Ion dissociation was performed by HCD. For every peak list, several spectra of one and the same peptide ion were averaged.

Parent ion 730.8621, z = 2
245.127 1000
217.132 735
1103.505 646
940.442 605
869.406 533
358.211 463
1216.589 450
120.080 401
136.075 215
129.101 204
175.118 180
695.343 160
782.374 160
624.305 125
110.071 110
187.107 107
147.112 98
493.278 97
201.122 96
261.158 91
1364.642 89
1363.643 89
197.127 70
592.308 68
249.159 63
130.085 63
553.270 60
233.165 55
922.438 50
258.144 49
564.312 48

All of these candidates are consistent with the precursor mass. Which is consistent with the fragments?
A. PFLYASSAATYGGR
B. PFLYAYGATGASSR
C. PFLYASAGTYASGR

Answer: A
How many b and y ions does each candidate match? 13 for A, 9 for B and 11 for C.

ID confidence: high
Annotation:
120.08  immonium F
136.08  immonium Y
175.12  y1
217.13  a2
233.17  internal-FL-CO
245.13  b2
261.16  internal-FL
358.21  b3
553.27  y5
564.31  a5
592.31  b5
624.31  y6
695.34  y7
782.37  y8
869.41  y9
922.44  y10-H2O
940.44  y10
1103.51  y11
1216.59  y12
1363.64  y13
1364.64  y13 13C